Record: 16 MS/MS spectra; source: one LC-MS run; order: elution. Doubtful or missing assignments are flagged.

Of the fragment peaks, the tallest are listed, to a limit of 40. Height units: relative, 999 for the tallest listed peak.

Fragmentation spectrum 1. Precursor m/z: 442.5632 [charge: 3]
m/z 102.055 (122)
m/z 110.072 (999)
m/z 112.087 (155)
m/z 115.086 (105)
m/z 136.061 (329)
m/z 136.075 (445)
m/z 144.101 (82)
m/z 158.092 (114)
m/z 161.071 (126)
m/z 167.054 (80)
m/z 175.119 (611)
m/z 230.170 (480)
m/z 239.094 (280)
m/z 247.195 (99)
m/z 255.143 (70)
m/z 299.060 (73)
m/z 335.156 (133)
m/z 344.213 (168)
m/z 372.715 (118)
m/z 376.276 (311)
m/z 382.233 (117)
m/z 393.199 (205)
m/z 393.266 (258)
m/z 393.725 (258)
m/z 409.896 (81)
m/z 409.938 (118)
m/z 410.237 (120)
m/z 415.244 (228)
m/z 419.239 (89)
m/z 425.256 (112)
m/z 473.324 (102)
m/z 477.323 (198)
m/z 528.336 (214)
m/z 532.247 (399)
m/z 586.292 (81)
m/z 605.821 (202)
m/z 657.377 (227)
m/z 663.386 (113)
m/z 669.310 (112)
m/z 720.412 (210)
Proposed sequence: (+229.16)-NALEHGGQDR (99%)
Mass error: -0.7 ppm; Protein match: Serine/threonine-protein phosphatase 6 regulatory subunit 2 (Ppp6r2, Q8R3Q2); Location: 643-652; Observed mass: 1324.668 Da
Peaks accounted for: 102.055 (immonium E) | 110.072 (immonium H) | 112.087 (immonium R-NH3) | 158.092 (y1-NH3) | 175.119 (y1) | 230.170 (whole tag) | 335.156 (y6²⁺) | 344.213 (b1) | 528.336 (b3) | 532.247 (y5) | 657.377 (b4) | 669.310 (y6)

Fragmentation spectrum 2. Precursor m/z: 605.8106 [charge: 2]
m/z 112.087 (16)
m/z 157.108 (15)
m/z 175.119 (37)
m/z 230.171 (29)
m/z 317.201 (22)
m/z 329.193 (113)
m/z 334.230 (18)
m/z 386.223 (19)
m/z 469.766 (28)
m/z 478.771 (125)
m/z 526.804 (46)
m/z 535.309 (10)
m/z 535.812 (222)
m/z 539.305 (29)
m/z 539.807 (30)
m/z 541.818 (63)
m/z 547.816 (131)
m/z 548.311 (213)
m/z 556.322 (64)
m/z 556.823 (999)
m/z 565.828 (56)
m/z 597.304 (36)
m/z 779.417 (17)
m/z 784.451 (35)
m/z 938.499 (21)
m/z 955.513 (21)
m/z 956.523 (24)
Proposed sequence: (+229.16)-SS(+79.97)LREPGR (95%)
Mass error: -0.3 ppm; Protein match: Plakophilin-2 (Pkp2, Q9CQ73); Location: 268-275; Observed mass: 1209.607 Da
Peaks accounted for: 112.087 (immonium R-NH3) | 157.108 (y1-H2O) | 175.119 (y1) | 230.171 (whole tag) | 317.201 (b1) | 329.193 (y3) | 386.223 (b2-H3PO4) | 469.766 (b7-H3PO4²⁺) | 556.823 (precursor-H3PO4²⁺) | 597.304 (precursor-NH3²⁺) | 784.451 (b5-H3PO4)

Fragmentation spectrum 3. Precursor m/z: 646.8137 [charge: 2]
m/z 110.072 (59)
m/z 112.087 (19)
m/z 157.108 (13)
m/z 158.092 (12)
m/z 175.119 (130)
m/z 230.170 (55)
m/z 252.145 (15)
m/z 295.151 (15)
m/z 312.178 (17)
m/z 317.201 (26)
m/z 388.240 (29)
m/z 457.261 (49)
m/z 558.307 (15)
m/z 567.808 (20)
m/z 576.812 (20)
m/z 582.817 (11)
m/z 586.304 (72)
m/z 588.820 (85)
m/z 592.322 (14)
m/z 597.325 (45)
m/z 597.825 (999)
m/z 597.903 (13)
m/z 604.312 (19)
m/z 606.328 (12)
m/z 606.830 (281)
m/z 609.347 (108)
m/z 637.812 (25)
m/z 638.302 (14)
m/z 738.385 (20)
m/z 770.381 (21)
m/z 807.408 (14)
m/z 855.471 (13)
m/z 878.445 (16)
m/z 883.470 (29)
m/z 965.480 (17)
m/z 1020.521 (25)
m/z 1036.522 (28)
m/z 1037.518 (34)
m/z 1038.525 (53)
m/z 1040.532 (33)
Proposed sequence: (+229.16)-SAS(+79.97)EPSLHR (99%)
Mass error: +0.3 ppm; Observed mass: 1291.613 Da
Peaks accounted for: 110.072 (immonium H) | 112.087 (immonium R-NH3) | 157.108 (y1-H2O) | 158.092 (y1-NH3) | 175.119 (y1) | 230.170 (whole tag) | 295.151 (y2-NH3) | 312.178 (y2) | 317.201 (b1) | 388.240 (b2) | 457.261 (b3-H3PO4) | 586.304 (b4-H3PO4) | 592.322 (y5-NH3) | 597.825 (precursor-H3PO4²⁺) | 609.347 (y5) | 637.812 (precursor-H2O²⁺) | 638.302 (precursor-NH3²⁺) | 738.385 (y6) | 770.381 (b6-H3PO4) | 807.408 (y7-H3PO4) | 878.445 (y8-H3PO4) | 883.470 (b7-H3PO4) | 1020.521 (b8-H3PO4)

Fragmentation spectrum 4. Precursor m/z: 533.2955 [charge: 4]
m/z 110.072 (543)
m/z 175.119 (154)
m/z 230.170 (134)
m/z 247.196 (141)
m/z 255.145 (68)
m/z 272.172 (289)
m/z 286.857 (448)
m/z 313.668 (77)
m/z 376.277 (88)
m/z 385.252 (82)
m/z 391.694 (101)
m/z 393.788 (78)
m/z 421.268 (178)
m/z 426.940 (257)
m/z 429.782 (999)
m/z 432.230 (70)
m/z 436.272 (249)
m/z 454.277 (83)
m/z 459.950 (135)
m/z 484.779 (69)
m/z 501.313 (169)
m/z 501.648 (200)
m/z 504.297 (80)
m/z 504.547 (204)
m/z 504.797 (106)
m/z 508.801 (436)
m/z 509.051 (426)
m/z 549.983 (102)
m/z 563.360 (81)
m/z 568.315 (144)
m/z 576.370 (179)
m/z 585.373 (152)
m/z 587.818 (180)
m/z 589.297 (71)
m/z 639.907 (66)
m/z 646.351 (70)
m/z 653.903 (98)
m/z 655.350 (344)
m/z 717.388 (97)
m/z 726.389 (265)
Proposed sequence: (+229.16)-RK(+229.16)DPLTHASNS(+79.97)LPR (95%)
Mass error: +0.8 ppm; Protein match: Spastin (Spast, Q9QYY8); Location: 233-246; Observed mass: 2129.153 Da
Peaks accounted for: 110.072 (immonium H) | 175.119 (y1) | 230.170 (whole tag) | 255.145 (y2-NH3) | 272.172 (y2) | 286.857 (b3³⁺) | 385.252 (y3) | 421.268 (b3-NH3²⁺) | 429.782 (b3²⁺) | 432.230 (y8-H3PO4²⁺) | 436.272 (b7³⁺) | 454.277 (y4-H3PO4) | 459.950 (b8³⁺) | 508.801 (precursor-H3PO4⁴⁺) | 509.051 (precursor-H3PO4⁴⁺+i) | 568.315 (y5-H3PO4) | 576.370 (b6-H2O²⁺) | 585.373 (b6²⁺) | 587.818 (y11-H3PO4²⁺) | 653.903 (b7²⁺) | 655.350 (y6-H3PO4) | 726.389 (y7-H3PO4)

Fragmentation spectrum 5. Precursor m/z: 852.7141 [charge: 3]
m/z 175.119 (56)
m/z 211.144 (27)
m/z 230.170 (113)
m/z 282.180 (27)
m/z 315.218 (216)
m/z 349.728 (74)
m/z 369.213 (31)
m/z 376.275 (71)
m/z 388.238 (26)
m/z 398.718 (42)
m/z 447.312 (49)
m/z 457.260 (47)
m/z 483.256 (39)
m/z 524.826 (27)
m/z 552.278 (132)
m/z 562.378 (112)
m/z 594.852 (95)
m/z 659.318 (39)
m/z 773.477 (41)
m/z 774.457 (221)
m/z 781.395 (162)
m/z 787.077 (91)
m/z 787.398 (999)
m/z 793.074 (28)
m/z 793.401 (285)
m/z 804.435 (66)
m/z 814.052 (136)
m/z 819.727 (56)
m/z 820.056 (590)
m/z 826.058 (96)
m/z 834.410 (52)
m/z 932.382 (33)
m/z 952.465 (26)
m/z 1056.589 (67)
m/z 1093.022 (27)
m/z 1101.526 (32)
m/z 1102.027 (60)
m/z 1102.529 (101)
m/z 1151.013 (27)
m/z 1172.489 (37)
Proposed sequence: (+229.16)-SAS(+79.97)SDTSEELNSQDS(+79.97)PK(+229.16)R (75%)
Observed mass: 2555.120 Da
Peaks accounted for: 175.119 (y1) | 230.170 (whole tag) | 315.218 (y3²⁺) | 349.728 (y4-H3PO4²⁺) | 388.238 (b2) | 398.718 (y4²⁺) | 457.260 (b3-H3PO4) | 659.318 (b5-H3PO4) | 820.056 (precursor-H3PO4³⁺) | 952.465 (y15-H3PO4²⁺)

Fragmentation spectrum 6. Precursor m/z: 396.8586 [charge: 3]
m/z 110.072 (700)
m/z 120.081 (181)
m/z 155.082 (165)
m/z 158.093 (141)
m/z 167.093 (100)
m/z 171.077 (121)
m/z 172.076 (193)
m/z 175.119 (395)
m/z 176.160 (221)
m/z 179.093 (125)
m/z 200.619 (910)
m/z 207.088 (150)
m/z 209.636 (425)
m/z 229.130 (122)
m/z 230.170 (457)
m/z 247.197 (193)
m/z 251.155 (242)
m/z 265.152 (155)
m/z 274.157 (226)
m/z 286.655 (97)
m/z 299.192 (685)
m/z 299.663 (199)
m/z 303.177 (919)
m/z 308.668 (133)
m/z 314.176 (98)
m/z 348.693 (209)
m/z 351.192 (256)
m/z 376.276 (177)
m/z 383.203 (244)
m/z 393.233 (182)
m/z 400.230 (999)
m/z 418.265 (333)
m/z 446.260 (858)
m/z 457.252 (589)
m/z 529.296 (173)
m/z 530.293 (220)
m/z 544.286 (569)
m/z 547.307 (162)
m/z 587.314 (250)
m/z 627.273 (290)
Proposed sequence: (+229.16)-S(+79.97)FTSGPGAR (99%)
Mass error: +0.1 ppm; Protein match: Keratin, type II cytoskeletal 8 (Krt8, P11679); Location: 24-32; Observed mass: 1187.554 Da
Peaks accounted for: 120.081 (immonium F) | 155.082 (int(GP)) | 158.093 (y1-NH3) | 175.119 (y1) | 200.619 (y4²⁺) | 229.130 (y5²⁺) | 230.170 (whole tag) | 303.177 (y3) | 383.203 (y4-NH3) | 400.230 (y4) | 446.260 (b2-H3PO4) | 457.252 (y5) | 544.286 (y6) | 547.307 (b3-H3PO4) | 627.273 (b3-H2O)

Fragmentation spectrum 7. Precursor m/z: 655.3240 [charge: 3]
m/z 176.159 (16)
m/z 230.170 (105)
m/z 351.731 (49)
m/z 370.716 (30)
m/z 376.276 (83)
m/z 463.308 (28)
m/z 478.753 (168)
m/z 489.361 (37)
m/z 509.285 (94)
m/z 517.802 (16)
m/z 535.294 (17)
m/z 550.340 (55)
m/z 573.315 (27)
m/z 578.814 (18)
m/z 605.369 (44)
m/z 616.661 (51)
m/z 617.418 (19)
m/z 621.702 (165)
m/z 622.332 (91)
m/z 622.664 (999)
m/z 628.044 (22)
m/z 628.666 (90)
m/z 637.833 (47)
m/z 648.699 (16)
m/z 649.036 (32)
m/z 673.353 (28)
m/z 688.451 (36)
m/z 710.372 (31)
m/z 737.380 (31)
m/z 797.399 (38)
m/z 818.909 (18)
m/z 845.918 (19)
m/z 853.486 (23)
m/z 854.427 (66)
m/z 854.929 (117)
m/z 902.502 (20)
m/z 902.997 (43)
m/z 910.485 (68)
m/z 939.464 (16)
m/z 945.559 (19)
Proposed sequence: (+229.16)-VAS(+79.97)RDTDLSC(+57.02)SSK(+229.16) (90%); else (+229.16)-VASRDT(+79.97)DLSC(+57.02)SSK(+229.16) (10%)
The peaks do not settle the modification site.
Mass error: +0.7 ppm; Protein match: EH domain-binding protein 1-like protein 1 (Ehbp1l1, Q99MS7); Location: 1381-1393; Observed mass: 1962.950 Da
Peaks accounted for (best match): 230.170 (whole tag) | 370.716 (b5-H3PO4²⁺) | 376.276 (y1) | 463.308 (y2) | 478.753 (b7-H3PO4²⁺) | 535.294 (b8-H3PO4²⁺) | 550.340 (y3) | 578.814 (b9-H3PO4²⁺) | 622.664 (precursor-H3PO4³⁺) | 710.372 (y4) | 797.399 (y5) | 910.485 (y6)

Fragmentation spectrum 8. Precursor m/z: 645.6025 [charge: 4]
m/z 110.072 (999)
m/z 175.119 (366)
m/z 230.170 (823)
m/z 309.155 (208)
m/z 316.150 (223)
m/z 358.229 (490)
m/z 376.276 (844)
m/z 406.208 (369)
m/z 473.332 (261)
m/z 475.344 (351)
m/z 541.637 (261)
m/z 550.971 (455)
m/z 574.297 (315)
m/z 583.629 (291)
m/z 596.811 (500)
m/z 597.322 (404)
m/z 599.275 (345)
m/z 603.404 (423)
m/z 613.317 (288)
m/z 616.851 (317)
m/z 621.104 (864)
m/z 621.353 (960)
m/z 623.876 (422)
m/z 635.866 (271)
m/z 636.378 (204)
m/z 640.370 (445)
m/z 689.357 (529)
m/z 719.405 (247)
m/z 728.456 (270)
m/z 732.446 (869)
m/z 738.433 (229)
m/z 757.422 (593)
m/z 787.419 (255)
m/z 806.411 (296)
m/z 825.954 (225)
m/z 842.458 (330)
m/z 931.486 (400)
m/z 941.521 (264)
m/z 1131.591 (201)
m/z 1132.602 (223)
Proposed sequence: (+229.16)-RK(+229.16)QSES(+79.97)VEEHVEQVK(+229.16) (50%); else (+229.16)-RK(+229.16)QS(+79.97)ESVEEHVEQVK(+229.16) (40%)
The peaks do not settle the modification site.
Protein match: Dmx-like 2 (Dmxl2, B0V2P5); Location: 2634-2648; Observed mass: 2578.381 Da
Peaks accounted for (best match): 110.072 (immonium H) | 230.170 (whole tag) | 376.276 (y1) | 475.344 (y2) | 583.629 (b10³⁺) | 603.404 (y3) | 621.104 (precursor-H3PO4⁴⁺) | 621.353 (precursor-H3PO4⁴⁺+i) | 732.446 (y4) | 757.422 (b9-H3PO4²⁺) | 806.411 (b9²⁺) | 825.954 (b10-H3PO4²⁺)

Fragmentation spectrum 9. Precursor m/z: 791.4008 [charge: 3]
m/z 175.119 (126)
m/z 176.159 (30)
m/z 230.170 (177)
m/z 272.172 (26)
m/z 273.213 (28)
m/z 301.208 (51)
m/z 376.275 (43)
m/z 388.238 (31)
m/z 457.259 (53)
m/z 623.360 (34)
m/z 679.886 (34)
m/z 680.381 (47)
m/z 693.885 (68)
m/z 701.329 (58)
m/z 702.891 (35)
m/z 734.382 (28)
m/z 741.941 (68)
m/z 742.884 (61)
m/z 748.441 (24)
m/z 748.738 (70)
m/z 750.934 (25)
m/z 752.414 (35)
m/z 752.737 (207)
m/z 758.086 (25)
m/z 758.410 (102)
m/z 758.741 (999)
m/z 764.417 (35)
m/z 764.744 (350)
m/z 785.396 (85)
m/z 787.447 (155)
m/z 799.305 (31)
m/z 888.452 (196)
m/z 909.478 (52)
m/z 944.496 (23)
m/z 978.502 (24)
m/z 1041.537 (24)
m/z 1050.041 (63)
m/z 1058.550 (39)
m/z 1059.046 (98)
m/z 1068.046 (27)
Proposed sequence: (+229.16)-ASS(+79.97)EDTLNK(+229.16)PGSASSGVAR (95%)
Mass error: +0.8 ppm; Protein match: Cytospin-B (Specc1, Q5SXY1); Location: 53-71; Observed mass: 2371.181 Da
Peaks accounted for: 175.119 (y1) | 230.170 (whole tag) | 273.213 (a1) | 301.208 (b1) | 388.238 (b2) | 457.259 (b3-H3PO4) | 623.360 (y11²⁺) | 680.381 (y12²⁺) | 693.885 (b9-H3PO4²⁺) | 701.329 (b5-H3PO4) | 734.382 (y8) | 742.884 (b9²⁺) | 758.741 (precursor-H3PO4³⁺) | 785.396 (precursor-H2O³⁺) | 787.447 (y14²⁺) | 799.305 (b5) | 888.452 (y10) | 909.478 (y16²⁺)

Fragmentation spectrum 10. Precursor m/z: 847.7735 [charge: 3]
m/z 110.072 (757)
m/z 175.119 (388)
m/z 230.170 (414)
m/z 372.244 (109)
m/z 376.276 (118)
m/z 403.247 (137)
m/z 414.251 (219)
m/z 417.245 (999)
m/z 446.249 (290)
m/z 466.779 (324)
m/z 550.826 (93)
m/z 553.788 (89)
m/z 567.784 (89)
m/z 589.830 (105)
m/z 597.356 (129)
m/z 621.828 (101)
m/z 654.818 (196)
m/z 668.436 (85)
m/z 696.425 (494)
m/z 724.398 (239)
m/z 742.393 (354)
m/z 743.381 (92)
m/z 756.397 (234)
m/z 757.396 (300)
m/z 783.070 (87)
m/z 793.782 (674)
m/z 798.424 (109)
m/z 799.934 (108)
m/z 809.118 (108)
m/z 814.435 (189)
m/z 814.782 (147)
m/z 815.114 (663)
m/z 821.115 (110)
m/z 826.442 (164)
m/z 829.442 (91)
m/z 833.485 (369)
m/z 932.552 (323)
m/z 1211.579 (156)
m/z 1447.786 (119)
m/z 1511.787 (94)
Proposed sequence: (+229.16)-GPGVGVHVPATPQGS(+79.97)PM(+15.99)K(+229.16)DR (85%)
Mass error: +0.4 ppm; Protein match: Tubulin-specific chaperone cofactor E-like protein (Tbcel, Q8C5W3); Location: 27-46; Observed mass: 2540.299 Da
Peaks accounted for: 110.072 (immonium H) | 175.119 (y1) | 230.170 (whole tag) | 414.251 (y5-CH4SO²⁺) | 417.245 (b7²⁺) | 446.249 (y5²⁺) | 466.779 (b8²⁺) | 550.826 (b10²⁺) | 597.356 (b5) | 621.828 (y9-H3PO4²⁺) | 696.425 (b6) | 756.397 (y12-H3PO4²⁺) | 815.114 (precursor-H3PO4³⁺) | 826.442 (precursor-CH4SO³⁺) | 833.485 (b7) | 932.552 (b8) | 1511.787 (y12-H3PO4)

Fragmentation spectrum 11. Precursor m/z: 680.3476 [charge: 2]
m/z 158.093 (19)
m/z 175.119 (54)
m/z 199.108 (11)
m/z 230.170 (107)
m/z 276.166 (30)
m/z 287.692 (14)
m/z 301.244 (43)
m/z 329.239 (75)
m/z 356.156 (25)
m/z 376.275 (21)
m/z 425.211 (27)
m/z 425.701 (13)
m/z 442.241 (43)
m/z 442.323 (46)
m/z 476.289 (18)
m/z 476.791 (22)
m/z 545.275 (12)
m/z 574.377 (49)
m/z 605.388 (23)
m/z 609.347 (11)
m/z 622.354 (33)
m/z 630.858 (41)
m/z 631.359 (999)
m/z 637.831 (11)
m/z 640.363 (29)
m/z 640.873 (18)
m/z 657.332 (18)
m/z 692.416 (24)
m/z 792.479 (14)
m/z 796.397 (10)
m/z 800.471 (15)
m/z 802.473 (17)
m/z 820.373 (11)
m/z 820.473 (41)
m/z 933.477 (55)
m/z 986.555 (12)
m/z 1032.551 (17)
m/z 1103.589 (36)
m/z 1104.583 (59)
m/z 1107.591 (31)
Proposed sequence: (+229.16)-VIYSQPS(+79.97)TR (98%)
Mass error: +0.6 ppm; Protein match: Junctional adhesion molecule A (F11r, O88792); Location: 279-287; Observed mass: 1358.681 Da
Peaks accounted for: 158.093 (y1-NH3) | 175.119 (y1) | 230.170 (whole tag) | 276.166 (y2) | 301.244 (a1) | 329.239 (b1) | 442.241 (y4-H3PO4) | 442.323 (b2) | 605.388 (b3) | 631.359 (precursor-H3PO4²⁺) | 657.332 (y6-H3PO4) | 692.416 (b4) | 792.479 (a5) | 802.473 (b5-H2O) | 820.473 (b5) | 933.477 (y8-H3PO4) | 986.555 (b7-H3PO4)

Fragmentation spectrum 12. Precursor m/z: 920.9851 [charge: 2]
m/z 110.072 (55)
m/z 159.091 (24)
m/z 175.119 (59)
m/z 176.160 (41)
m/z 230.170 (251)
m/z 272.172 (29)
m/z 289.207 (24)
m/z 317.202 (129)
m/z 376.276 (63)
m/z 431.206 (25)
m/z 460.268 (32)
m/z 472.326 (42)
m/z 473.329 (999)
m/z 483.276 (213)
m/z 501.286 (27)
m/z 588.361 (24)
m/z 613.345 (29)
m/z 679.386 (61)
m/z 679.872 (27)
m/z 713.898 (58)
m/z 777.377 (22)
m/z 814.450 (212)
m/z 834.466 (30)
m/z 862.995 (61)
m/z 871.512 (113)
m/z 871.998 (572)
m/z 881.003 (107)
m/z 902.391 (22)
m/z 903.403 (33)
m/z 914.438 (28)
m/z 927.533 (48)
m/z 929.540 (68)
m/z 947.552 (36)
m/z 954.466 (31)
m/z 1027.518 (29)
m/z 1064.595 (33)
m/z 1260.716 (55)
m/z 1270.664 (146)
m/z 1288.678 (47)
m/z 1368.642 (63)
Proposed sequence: (+229.16)-SPS(+79.97)PVHLPEDPK(+229.16) (99%)
Mass error: +1.0 ppm; Protein match: La-related protein 4B (Larp4b, Q6A0A2); Location: 601-612; Observed mass: 1839.956 Da
Peaks accounted for: 110.072 (immonium H) | 230.170 (whole tag) | 289.207 (a1) | 317.202 (b1) | 376.276 (y1) | 473.329 (y2) | 483.276 (b3-H3PO4) | 588.361 (y3) | 713.898 (y11-H3PO4²⁺) | 777.377 (b5) | 814.450 (y5) | 871.998 (precursor-H3PO4²⁺) | 914.438 (b6) | 927.533 (y6) | 929.540 (b7-H3PO4) | 1027.518 (b7) | 1064.595 (y7) | 1260.716 (y9) | 1270.664 (b10-H3PO4) | 1368.642 (b10)

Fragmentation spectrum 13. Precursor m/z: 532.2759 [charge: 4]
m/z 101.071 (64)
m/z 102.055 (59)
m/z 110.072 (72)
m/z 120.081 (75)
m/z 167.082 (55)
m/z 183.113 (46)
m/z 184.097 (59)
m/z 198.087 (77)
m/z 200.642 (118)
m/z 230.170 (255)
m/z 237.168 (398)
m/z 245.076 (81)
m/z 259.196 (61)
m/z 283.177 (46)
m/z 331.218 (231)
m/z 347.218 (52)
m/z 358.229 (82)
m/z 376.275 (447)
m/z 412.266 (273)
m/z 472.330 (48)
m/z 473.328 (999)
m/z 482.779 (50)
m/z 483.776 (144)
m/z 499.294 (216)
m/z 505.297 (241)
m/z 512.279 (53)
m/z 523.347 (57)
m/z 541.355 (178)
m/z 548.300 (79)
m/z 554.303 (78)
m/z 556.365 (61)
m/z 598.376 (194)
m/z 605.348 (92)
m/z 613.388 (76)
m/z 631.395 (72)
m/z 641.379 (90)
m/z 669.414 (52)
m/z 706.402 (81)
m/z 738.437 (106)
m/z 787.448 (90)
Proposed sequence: (+229.16)-TPLGAS(+79.97)LDEQSSGTPK(+229.16) (80%); else (+229.16)-TPLGASLDEQSSGT(+79.97)PK(+229.16) (5%)
The peaks do not settle the modification site.
Protein match: Protein ITPRID2 (Itprid2, Q922B9); Location: 85-100; Observed mass: 2125.074 Da
Peaks accounted for (best match): 101.071 (immonium Q) | 102.055 (immonium E) | 230.170 (whole tag) | 237.168 (y2²⁺) | 245.076 (int(DE)) | 331.218 (b1) | 376.275 (y1) | 473.328 (y2) | 523.347 (b3-H2O) | 541.355 (b3) | 556.365 (y3-H2O) | 598.376 (b4) | 613.388 (y4-H2O) | 631.395 (y4) | 669.414 (b5) | 738.437 (b6-H3PO4) | 787.448 (y6-H2O)

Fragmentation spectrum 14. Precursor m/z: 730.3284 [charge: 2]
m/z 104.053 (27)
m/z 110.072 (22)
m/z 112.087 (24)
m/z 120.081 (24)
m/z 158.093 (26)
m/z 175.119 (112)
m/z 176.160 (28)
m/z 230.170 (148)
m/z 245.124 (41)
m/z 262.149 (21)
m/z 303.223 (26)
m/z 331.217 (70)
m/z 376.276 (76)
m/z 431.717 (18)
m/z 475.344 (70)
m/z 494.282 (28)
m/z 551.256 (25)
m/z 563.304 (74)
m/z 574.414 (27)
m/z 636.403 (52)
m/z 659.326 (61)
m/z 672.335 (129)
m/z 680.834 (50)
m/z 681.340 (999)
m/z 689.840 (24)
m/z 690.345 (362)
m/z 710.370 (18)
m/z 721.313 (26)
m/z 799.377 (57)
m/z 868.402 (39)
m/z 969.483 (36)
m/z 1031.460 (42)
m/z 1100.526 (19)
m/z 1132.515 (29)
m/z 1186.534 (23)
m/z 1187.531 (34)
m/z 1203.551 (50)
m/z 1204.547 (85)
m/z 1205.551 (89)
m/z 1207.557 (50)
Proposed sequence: (+229.16)-TYS(+79.97)FTSAMSR (99%)
Mass error: +0.4 ppm; Protein match: Ral GTPase-activating protein subunit alpha-2 (Ralgapa2, A3KGS3); Location: 484-493; Observed mass: 1458.642 Da
Peaks accounted for: 104.053 (immonium M) | 112.087 (immonium R-NH3) | 120.081 (immonium F) | 158.093 (y1-NH3) | 175.119 (y1) | 230.170 (whole tag) | 245.124 (y2-NH3) | 262.149 (y2) | 303.223 (a1) | 331.217 (b1) | 494.282 (b2) | 551.256 (y5) | 563.304 (b3-H3PO4) | 681.340 (precursor-H3PO4²⁺) | 710.370 (b4-H3PO4) | 721.313 (precursor-H2O²⁺) | 799.377 (y7) | 868.402 (y8-H3PO4) | 969.483 (b7-H3PO4) | 1031.460 (y9-H3PO4) | 1100.526 (b8-H3PO4)

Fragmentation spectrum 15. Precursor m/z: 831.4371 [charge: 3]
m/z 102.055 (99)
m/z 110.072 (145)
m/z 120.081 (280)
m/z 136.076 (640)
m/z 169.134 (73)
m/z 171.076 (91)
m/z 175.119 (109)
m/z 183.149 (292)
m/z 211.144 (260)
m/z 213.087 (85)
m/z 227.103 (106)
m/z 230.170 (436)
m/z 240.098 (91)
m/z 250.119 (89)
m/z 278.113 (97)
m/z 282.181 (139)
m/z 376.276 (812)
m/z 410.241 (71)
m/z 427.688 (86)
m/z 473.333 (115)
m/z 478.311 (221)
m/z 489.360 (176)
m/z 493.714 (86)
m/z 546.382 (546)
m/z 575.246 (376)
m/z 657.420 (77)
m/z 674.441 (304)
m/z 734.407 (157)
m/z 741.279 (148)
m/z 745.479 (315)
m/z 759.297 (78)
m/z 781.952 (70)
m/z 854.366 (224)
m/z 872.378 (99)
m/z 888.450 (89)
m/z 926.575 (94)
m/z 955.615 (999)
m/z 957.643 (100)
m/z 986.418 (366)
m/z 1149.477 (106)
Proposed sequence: (+229.16)-ST(+79.97)C(+57.02)TINYSTSLPLAQGIK(+229.16) (60%); else (+229.16)-S(+79.97)TC(+57.02)TINYSTSLPLAQGIK(+229.16) (40%)
The peaks do not settle the modification site.
Protein match: Alpha-aminoadipic semialdehyde dehydrogenase (Aldh7a1, Q9DBF1); Location: 520-537; Observed mass: 2491.289 Da
Peaks accounted for (best match): 136.076 (immonium Y) | 183.149 (int(LP-CO)) | 211.144 (int(LP)) | 230.170 (whole tag) | 250.119 (int(NY-CO)) | 278.113 (int(NY)) | 282.181 (int(PLA)) | 376.276 (y1) | 410.241 (int(PLAQ)) | 478.311 (y7²⁺) | 489.360 (y2) | 546.382 (y3) | 657.420 (y4-NH3) | 674.441 (y4) | 741.279 (b4-H2O) | 745.479 (y5) | 759.297 (b4) | 854.366 (b5-H2O) | 872.378 (b5) | 888.450 (b6-H3PO4) | 955.615 (y7) | 986.418 (b6) | 1149.477 (b7)

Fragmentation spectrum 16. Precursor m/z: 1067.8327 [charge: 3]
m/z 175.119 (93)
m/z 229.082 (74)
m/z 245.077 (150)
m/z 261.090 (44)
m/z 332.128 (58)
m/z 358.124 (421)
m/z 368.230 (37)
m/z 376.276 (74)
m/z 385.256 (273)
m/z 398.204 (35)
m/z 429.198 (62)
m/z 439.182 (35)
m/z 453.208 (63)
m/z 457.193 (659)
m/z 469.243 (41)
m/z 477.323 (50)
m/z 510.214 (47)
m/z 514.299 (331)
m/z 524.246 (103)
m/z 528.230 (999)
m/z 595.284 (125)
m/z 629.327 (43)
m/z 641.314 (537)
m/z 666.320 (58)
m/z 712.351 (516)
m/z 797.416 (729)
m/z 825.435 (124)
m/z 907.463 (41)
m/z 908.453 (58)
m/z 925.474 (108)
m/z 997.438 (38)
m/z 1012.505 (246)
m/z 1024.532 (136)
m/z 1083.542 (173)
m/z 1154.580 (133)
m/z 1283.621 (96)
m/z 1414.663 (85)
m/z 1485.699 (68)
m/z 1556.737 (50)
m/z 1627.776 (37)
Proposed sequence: (+42.01)-ADEVALALQAAGS(+79.97)PSAAAAMEAASQPADEPLR (85%); else (+42.01)-ADEVALALQAAGSPS(+79.97)AAAAMEAASQPADEPLR (10%)
The peaks do not settle the modification site.
Mass error: +2.1 ppm; Protein match: NAD-dependent protein deacetylase sirtuin-1 (Sirt1, Q923E4); Location: 2-33; Observed mass: 3200.476 Da
Peaks accounted for (best match): 175.119 (y1) | 229.082 (b2) | 245.077 (int(DE)) | 261.090 (int(ME)) | 332.128 (int(AME)) | 358.124 (b3) | 368.230 (y3-NH3) | 385.256 (y3) | 398.204 (int(PSAAA)) | 429.198 (a4) | 439.182 (b4-H2O) | 457.193 (b4) | 469.243 (int(PSAAAA)) | 510.214 (b5-H2O) | 514.299 (y4) | 528.230 (b5) | 629.327 (y5) | 641.314 (b6) | 712.351 (b7) | 797.416 (y7) | 825.435 (b8) | 907.463 (y8-H2O) | 908.453 (y8-NH3) | 925.474 (y8) | 1012.505 (y9) | 1024.532 (b10) | 1083.542 (y10) | 1154.580 (y11) | 1283.621 (y12) | 1414.663 (y13) | 1485.699 (y14) | 1556.737 (y15) | 1627.776 (y16)

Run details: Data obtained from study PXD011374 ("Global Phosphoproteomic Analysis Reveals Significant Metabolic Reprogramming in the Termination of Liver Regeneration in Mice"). This one is from Mus musculus. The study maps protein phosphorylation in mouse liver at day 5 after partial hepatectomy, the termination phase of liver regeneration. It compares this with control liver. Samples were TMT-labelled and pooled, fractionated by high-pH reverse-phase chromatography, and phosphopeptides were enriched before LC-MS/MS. Experimental condition: material: liver; extract: phosphopeptides (IMAC enrichment). Proteolysis: trypsin. MS instrument: Q Exactive Plus | fragmentation: HCD.